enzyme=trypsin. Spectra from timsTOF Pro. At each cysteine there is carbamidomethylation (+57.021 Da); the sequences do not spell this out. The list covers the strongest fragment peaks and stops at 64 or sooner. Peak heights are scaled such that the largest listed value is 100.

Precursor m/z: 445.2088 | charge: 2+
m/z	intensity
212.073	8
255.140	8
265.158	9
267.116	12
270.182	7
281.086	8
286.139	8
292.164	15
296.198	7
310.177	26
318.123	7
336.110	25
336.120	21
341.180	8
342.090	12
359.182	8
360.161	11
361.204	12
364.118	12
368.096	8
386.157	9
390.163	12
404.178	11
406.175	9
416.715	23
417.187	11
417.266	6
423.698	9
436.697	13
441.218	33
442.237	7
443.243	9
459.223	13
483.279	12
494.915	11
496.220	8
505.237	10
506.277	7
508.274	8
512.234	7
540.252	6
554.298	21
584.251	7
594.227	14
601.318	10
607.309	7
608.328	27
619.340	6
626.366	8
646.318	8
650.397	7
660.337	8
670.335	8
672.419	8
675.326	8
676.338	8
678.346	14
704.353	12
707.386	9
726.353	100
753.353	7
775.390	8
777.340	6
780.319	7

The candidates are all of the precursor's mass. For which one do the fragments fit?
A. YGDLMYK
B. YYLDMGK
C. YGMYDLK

A, YGDLMYK.

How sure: fairly confident
Identified fragments:
ion	m/z
int. GDL	286.139
y2-H2O+	292.164
y2+	310.177
b3+	336.120
int. DLM	360.161
parent-NH3++	436.697
y3+	441.218
y4+	554.298
y6+	726.353